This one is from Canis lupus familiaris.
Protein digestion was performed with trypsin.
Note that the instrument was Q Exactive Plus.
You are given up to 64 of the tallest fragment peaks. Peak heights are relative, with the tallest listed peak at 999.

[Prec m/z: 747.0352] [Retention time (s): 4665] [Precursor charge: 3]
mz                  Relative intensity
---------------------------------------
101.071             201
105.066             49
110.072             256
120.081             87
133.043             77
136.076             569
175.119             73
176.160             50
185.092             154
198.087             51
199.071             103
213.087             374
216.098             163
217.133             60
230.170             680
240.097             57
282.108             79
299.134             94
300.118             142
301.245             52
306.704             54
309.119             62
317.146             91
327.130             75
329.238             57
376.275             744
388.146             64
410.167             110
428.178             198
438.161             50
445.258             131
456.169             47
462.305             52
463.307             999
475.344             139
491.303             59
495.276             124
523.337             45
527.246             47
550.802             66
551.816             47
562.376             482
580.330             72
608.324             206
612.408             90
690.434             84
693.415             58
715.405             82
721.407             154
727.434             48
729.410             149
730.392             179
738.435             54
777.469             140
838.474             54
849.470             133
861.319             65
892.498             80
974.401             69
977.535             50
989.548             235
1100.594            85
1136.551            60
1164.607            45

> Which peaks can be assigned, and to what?
ion	m/z
immonium Q	101.071
immonium Y	136.076
int. PD-CO	185.092
int. SQ-H2O	198.087
int. PD	213.087
int. SQ	216.098
tag ion	230.170
b3-H2O	240.097
int. PDS-H2O	282.108
int. PDS	300.118
b4-H2O	327.130
y1	376.275
int. SQGD	388.146
int. PDSQ	428.178
b5-H2O	456.169
y2	463.307
y7 2+	495.276
int. PDSQV	527.246
y8 2+	551.816
y3	562.376
y4	690.434
y5	777.469
b9	861.319
y6	892.498
b10	974.401
y7	989.548

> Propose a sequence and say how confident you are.
EGASESQGDLYLPDSQVSK[+229.1629] (99%)